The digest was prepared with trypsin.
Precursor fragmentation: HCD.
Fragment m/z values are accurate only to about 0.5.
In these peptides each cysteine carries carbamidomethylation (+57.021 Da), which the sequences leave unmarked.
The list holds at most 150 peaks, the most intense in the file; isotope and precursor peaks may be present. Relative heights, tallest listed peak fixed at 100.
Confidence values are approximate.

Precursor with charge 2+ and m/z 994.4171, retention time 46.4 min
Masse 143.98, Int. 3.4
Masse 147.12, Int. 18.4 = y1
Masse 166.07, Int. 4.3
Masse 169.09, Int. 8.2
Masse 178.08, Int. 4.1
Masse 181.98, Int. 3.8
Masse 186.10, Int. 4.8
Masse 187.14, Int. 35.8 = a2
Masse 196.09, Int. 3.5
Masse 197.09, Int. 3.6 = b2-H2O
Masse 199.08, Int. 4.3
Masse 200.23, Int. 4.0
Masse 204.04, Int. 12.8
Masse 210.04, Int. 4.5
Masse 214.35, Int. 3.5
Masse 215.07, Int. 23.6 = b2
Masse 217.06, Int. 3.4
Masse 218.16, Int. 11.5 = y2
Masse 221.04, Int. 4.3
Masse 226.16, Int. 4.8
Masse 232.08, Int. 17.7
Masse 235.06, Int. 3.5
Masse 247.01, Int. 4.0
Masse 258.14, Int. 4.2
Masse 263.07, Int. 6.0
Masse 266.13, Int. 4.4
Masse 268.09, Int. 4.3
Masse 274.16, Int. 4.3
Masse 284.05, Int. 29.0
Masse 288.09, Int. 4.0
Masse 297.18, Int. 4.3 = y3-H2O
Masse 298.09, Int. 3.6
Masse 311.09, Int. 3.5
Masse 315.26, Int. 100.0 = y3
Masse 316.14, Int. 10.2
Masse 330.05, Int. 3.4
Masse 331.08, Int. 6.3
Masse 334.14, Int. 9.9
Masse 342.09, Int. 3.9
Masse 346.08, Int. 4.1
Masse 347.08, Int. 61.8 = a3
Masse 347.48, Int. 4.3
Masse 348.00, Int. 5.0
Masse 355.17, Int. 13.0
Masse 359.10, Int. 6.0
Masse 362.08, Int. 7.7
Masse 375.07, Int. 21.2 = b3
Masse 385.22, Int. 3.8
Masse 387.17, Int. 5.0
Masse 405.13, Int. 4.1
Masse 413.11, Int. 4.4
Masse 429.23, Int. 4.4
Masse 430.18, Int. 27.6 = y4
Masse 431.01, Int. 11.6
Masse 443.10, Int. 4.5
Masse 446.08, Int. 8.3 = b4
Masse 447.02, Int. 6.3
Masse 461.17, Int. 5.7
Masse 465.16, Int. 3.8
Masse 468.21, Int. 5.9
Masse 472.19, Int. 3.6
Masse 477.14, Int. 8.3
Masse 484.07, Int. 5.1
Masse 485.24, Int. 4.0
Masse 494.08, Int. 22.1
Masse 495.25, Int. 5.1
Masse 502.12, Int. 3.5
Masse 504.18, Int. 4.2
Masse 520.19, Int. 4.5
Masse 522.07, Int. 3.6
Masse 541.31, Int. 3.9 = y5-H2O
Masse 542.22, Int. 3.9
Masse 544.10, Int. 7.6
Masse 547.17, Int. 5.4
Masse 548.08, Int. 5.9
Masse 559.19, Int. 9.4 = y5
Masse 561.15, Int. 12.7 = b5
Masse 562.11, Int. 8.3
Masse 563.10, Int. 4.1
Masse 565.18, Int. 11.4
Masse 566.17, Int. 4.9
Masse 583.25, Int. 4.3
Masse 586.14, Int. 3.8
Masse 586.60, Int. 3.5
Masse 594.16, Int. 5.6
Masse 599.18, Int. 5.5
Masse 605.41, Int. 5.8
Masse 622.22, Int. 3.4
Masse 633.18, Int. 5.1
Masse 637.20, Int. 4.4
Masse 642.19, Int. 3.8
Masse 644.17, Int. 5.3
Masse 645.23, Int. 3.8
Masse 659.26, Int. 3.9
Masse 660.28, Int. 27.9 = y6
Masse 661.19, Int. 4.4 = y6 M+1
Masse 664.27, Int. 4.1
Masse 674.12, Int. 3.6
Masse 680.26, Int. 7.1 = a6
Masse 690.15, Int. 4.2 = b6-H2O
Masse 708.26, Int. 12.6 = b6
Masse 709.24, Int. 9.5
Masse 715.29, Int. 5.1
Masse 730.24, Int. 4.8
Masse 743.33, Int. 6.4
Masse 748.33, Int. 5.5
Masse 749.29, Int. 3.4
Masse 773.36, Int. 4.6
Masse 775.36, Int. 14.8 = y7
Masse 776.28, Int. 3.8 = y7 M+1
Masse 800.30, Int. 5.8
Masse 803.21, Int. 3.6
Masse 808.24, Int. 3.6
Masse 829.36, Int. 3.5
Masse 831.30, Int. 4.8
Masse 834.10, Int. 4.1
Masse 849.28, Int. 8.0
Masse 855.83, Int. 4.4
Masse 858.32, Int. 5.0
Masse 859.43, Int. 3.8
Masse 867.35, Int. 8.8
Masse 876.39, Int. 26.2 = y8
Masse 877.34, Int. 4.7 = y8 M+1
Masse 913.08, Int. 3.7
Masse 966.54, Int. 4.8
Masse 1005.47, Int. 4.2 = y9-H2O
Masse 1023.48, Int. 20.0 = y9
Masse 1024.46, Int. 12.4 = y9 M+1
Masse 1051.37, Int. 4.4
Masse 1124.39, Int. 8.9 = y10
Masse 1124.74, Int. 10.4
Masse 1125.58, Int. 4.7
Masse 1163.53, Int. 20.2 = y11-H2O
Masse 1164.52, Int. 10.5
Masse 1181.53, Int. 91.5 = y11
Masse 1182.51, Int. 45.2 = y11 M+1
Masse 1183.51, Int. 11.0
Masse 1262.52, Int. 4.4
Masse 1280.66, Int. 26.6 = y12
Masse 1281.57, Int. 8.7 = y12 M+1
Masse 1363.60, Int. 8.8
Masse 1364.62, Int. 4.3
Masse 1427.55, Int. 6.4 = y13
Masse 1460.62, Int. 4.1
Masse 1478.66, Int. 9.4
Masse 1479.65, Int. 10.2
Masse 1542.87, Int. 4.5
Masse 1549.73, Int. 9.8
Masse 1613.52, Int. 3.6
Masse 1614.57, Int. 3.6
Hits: {"DVCADM[+15.9949]VGTFTDTEDPAK": "very strong"}
PTMs: oxidation on M6
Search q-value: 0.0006
Termini: one end was not made by the enzyme
Order taken from the database: D1-V2